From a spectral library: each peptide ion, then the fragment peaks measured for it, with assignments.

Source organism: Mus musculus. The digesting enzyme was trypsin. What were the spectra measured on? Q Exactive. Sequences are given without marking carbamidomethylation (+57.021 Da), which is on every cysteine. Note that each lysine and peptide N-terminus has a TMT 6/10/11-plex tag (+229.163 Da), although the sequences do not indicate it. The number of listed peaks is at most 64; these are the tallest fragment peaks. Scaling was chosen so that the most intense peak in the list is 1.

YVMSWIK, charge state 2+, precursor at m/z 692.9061
(116.242,0.06); (120.080,0.06); (133.086,0.12); (136.076,0.10) <Imm-Y>; (175.119,0.10); (223.144,0.07); (230.170,1.00) <whole tag>; (240.172,0.23); (249.440,0.07); (268.165,0.46)
(299.638,0.08); (365.241,0.16) <a1+>; (376.275,0.64) <y1+>; (393.233,0.47) <b1+>; (463.309,0.23); (468.599,0.06); (489.362,0.27) <y2+>; (492.302,0.29) <b2+>; (507.845,0.11); (576.394,0.35)
(595.064,0.19); (597.319,0.09); (598.338,0.08); (623.341,0.22) <b3+>; (675.456,0.33); (684.404,0.10); (710.376,0.28) <b4+>; (762.474,0.21) <y4+>; (788.545,0.10); (893.510,0.27) <y5+>
(896.453,0.16) <b5+>; (903.580,0.09); (992.578,0.26) <y6+>; (1004.623,0.11); (1005.617,0.13); (1009.527,0.13) <b6+>; (1155.626,0.13); (1226.677,0.12); (1227.668,0.31); (1228.680,0.33)
(1230.693,0.35)
Confidence in the match: 99%

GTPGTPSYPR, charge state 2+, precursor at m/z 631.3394
(109.367,0.11); (110.072,0.10); (111.424,0.10); (115.087,0.12); (136.076,0.20) <Imm-Y>; (173.641,0.12); (175.120,0.23) <y1+>; (225.518,0.11); (230.171,0.47) <whole tag>; (255.145,0.61) <y2-NH3+>
(272.173,0.19) <y2+>; (287.192,0.14) <b1+>; (345.665,0.12); (358.882,0.12); (360.244,0.18) <a2+>; (376.277,0.14); (388.241,0.49) <b2+>; (418.212,0.12) <y3-NH3+>; (447.316,0.15); (487.290,0.14)
(524.656,0.31); (538.652,0.21); (540.651,1.00); (542.662,0.25); (557.658,0.13); (584.588,0.23); (600.831,0.16); (602.596,0.46); (609.329,0.85); (610.324,0.17)
(619.319,0.15) <y5+>; (622.334,0.16) <precursor-H2O++>; (642.992,0.15); (643.362,0.26) <b5+>; (683.240,0.14); (827.445,0.16) <b7+>; (874.445,0.80) <y8+>; (875.436,0.23); (962.515,0.15) <a8+>; (990.513,0.24) <b8+>
(1032.497,0.19); (1071.545,0.14); (1104.554,0.66); (1106.554,0.42)
Confidence in the match: 99%